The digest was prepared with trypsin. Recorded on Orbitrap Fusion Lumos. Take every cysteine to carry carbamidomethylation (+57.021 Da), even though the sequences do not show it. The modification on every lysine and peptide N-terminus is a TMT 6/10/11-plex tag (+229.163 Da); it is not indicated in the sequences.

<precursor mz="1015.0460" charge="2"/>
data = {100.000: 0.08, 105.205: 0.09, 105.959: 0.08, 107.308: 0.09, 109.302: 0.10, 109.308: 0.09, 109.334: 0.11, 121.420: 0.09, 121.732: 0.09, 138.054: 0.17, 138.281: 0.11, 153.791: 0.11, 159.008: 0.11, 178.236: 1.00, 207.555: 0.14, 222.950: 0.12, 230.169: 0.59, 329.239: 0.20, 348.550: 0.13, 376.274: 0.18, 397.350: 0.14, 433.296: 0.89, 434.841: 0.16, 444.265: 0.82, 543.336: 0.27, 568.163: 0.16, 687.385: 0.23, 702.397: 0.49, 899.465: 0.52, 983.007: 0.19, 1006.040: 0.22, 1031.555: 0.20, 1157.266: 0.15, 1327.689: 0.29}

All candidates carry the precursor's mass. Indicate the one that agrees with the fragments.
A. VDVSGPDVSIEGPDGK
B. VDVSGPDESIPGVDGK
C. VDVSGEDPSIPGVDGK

The answer is A. A count of matched b and y ions gives 10 for A, 7 for B and 6 for C.

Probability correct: 99%
Explained peaks:
230.169,whole tag
329.239,b1+
376.274,y1+
433.296,y2+
444.265,b2+
543.336,b3+
687.385,b5+
702.397,y5+
899.465,b7+
1006.040,precursor-H2O++
1031.555,y8+
1327.689,b11+